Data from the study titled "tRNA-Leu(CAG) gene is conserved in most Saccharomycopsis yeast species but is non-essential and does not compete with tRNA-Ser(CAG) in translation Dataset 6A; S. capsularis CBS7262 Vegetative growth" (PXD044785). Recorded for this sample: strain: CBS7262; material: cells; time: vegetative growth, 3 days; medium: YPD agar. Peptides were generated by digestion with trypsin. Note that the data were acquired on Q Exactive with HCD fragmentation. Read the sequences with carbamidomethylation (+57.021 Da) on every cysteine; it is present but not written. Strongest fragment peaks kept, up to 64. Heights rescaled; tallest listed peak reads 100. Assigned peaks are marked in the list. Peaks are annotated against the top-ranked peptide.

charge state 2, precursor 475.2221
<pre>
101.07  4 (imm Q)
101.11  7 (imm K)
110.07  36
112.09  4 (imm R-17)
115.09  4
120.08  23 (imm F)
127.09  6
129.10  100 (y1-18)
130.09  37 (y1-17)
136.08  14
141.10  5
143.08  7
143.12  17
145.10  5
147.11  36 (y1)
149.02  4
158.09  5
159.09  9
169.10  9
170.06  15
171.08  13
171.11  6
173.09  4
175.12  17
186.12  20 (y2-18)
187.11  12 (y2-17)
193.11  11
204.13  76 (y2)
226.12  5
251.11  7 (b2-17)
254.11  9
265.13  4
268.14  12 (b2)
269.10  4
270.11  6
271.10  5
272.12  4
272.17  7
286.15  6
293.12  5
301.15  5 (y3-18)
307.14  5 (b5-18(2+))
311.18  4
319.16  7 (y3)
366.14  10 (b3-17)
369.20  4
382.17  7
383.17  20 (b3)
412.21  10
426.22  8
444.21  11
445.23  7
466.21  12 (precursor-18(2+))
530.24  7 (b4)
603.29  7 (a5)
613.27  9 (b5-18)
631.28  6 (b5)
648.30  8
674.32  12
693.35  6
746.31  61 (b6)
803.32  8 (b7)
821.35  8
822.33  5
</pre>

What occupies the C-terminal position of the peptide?
K, lysine.

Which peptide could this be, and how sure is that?
(pyro)-QRDFTDGK
Conf.: almost certain
Runners-up: none

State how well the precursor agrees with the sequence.
The error is -0.5 ppm relative to the theoretical m/z of 475.2223.

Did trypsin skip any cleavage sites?
The count is 1, after R2.

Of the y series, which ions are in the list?
y1, y2 and y3.